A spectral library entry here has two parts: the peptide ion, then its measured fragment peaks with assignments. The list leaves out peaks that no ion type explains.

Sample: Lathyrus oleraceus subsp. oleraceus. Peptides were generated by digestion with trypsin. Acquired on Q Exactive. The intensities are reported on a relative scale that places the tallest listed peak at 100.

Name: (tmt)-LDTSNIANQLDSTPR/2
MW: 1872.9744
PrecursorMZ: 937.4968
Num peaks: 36
112.0874 6 imm(R-NH3)
158.0922 7 y1-NH3
175.1189 20 y1
230.1700 100 whole tag
243.1087 8 int NQ
255.1450 42 y2-NH3
272.1716 22 y2
314.1458 3 int ANQ
315.2587 19 a1
343.2536 21 b1
356.1918 4 y3-NH3
373.2187 5 y3
442.2401 9 y4-H2O
458.2810 58 b2
460.2513 70 y4
531.3329 4 a3
558.2505 4 y5-NH3
559.3296 8 b3
618.3658 4 a4
628.3519 4 b4-H2O
646.3605 7 b4
732.4108 16 a5
742.3945 6 b5-H2O
760.4036 64 b5
845.4933 10 a6
873.4864 24 b6
928.9843 5 precursor-NH3 2+
930.4611 6 y8
944.5255 16 b7
1001.5002 10 y9
1058.5691 9 b8
1114.5852 8 y10
1398.7041 4 y13-H2O
1416.6993 19 y13
1531.7357 9 y14
1873.9785 41 precursor
Confidence: almost certain, 99%

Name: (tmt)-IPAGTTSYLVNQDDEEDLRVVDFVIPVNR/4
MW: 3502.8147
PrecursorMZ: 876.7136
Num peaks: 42
120.0810 10 imm(F)
136.0757 86 imm(Y)
175.1189 20 y1
230.1701 33 whole tag
272.1348 14 y2-NH3
311.1708 6 int PVN
315.2593 22 a1
343.2540 56 b1
440.3062 9 b2
468.2564 24 y4-NH3
485.2831 49 y4
511.3433 20 b3
568.3655 38 b4
598.3672 16 y5
641.4179 9 a5
651.4033 16 b5-H2O
669.4135 32 b5
697.4338 7 y6
752.4500 25 b6-H2O
770.4595 10 b6
829.4951 12 a7
839.4821 87 b7-H2O
844.5043 65 y7
857.4929 41 b7
959.5331 14 y8
992.5602 11 a8
1002.5447 11 b8-H2O
1020.5579 35 b8
1058.5980 12 y9
1071.0332 8 y18-NH3 2+
1133.6407 15 b9
1157.6660 12 y10
1186.0956 8 y20 2+
1426.8510 100 y12
1541.8872 11 y13
1670.9221 10 y14
1799.9648 37 y15
1914.9890 29 y16
2030.0193 21 y17
2255.0938 17 y19-NH3
2272.1274 37 y19
2484.2705 8 y21
Confidence: almost certain, 99%